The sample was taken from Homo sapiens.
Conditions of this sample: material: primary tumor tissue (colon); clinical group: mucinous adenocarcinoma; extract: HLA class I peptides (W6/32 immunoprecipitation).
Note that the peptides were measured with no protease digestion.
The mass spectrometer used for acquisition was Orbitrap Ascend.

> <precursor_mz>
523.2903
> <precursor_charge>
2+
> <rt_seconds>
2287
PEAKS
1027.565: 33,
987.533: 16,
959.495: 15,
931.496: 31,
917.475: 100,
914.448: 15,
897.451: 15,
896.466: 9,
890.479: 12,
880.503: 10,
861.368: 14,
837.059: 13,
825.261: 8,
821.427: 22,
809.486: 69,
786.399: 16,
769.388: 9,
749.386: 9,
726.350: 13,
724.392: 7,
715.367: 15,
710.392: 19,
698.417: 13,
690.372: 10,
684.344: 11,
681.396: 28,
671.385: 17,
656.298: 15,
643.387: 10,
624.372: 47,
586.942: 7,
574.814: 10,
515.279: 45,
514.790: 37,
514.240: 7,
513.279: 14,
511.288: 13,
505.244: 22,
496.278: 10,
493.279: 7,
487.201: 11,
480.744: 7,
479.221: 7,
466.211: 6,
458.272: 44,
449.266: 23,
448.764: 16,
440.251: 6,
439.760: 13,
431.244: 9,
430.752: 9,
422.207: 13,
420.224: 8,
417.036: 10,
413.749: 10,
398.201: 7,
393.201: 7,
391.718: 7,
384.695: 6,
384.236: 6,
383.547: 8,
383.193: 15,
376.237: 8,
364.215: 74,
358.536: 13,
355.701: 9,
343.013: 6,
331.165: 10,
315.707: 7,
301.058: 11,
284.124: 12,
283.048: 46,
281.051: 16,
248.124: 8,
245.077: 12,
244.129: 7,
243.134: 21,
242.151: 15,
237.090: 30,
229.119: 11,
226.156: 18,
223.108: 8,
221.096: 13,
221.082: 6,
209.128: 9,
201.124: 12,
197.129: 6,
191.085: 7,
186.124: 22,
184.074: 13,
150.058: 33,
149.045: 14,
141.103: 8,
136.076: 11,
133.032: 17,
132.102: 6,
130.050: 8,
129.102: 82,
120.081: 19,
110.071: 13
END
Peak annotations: y9 917.475, b8 809.486, b6 624.372, y1 150.058, y2 237.090, b7 681.396, b2 226.156, b9^2 448.764, internal PADV 383.193, y4 422.207, b9-H2O^2 439.760, b5 511.288, internal PAD 284.124, internal PADVI 496.278, b2-NH3 209.128, y7 749.386, b5-H2O 493.279, b9-NH3^2 440.251
Matches:
1. KPADVIGKSM (prob. 0.99)
Elemental formula: C45H80N12O14S | Theoretical neutral mass: 1044.5638 Da | Precursor mass error: +2.2 ppm | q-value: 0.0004 | Taxon: Homo sapiens